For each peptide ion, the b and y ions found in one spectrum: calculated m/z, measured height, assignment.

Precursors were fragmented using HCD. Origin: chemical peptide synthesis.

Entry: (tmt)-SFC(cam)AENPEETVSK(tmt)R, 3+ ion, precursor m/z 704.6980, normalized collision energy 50
	175.119/64 = y1
	266.692/1 = y2^2
	310.208/2 = y3^2
	317.202/77 = b1
	359.742/2 = y4^2
	410.266/5 = y5^2
	464.271/59 = b2
	474.787/2 = y6^2
	532.377/4 = y2
	587.835/4 = y8^2
	619.409/7 = y3
	624.301/100 = b3
	695.338/48 = b4
	718.477/4 = y4
	819.525/7 = y5
	824.381/42 = b5
	938.424/25 = b6
	948.568/7 = y6
	1077.610/3 = y7
	1164.519/1 = b8
	1174.663/10 = y8
	1288.706/2 = y9

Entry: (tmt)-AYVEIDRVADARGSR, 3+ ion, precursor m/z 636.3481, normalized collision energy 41
	175.119/55 = y1
	238.140/2 = y4^2
	262.151/7 = y2
	273.659/63 = y5^2
	301.207/74 = b1
	319.172/33 = y3
	331.172/2 = y6^2
	366.691/2 = y7^2
	416.225/30 = y8^2
	464.271/99 = b2
	475.274/3 = y4
	494.276/24 = y9^2
	538.801/34 = b7^2
	546.311/43 = y5
	563.339/64 = b3
	588.335/6 = b8^2
	608.331/5 = y11^2
	623.853/9 = b9^2
	661.338/3 = y6
	672.853/7 = y12^2
	681.367/86 = b10^2
	692.382/100 = b4
	716.885/9 = b11^2
	732.375/4 = y7
	794.936/2 = b12^2
	805.466/13 = b5
	823.447/3 = b13^2
	831.443/9 = y8
	866.963/18 = b14^2
	920.493/36 = b6
	1361.726/2 = b10

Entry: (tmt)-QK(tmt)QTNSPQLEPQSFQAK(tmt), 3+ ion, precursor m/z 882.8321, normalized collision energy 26
	376.276/4 = y1
	447.313/5 = y2
	517.795/32 = y7^2
	529.822/3 = b5^2
	573.338/10 = b6^2
	575.371/6 = y3
	582.317/2 = y8^2
	685.893/14 = b8^2
	722.440/4 = y4
	742.435/23 = b9^2
	751.414/10 = y11^2
	806.957/100 = b10^2
	809.472/8 = y5
	855.483/3 = b11^2
	919.512/6 = b12^2
	937.530/3 = y6
	963.028/5 = b13^2
	1034.583/36 = y7
	1036.562/3 = b14^2
	1100.592/3 = b15^2
	1136.110/3 = b16^2
	1145.668/5 = b6
	1163.626/5 = y8
	1612.906/3 = b10

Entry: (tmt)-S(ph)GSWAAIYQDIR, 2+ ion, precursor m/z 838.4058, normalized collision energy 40
	175.119/31 = y1
	288.203/100 = y2
	397.169/7 = b1
	403.230/2 = y3
	694.352/3 = y5
	727.301/1 = b4
	807.436/4 = y6
	869.376/6 = b6
	878.473/5 = y7
	949.510/6 = y8
	982.460/2 = b7
	1135.589/4 = y9
	1222.621/1 = y10
	1279.643/4 = y11